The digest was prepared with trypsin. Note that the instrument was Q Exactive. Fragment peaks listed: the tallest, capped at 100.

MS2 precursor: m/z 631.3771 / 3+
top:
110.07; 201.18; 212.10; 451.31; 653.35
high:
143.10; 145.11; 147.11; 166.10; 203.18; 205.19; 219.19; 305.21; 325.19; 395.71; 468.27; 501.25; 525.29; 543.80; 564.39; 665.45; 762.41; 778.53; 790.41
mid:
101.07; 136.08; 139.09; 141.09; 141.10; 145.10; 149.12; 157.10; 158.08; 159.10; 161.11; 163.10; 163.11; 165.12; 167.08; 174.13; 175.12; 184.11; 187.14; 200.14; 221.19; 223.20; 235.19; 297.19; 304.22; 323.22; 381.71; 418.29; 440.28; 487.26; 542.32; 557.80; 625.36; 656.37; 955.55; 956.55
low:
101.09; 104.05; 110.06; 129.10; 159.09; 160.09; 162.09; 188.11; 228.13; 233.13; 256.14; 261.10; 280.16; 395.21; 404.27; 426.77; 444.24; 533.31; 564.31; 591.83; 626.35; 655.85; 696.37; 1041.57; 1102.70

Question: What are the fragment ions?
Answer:
451.31  y1
564.39  y2
665.45  y3
778.53  y4
1102.70  y7
468.27  b1
525.29  b2
653.35  b3
790.41  b4
395.71  b4^2+
444.24  b5^2+
501.25  b6^2+
557.80  b7^2+
655.85  b9-18^2+
440.28  a1
625.36  a3
762.41  a4
325.19  int PNI
101.07  imm(Q)
110.07  imm(H)
136.08  imm(Y)

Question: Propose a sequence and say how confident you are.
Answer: (+304.21)-YGQHPNIITLK(+304.21), confident

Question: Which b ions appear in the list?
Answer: b1, b2, b3, b4, b5, b6 and b7.

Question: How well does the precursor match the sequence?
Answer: The m/z should be 631.3786 in theory, so the error is -2.4 ppm.

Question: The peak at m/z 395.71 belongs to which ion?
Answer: The signal at m/z 395.71 is annotated b4^2+: the first 4 residues (YGQH), charge 2+.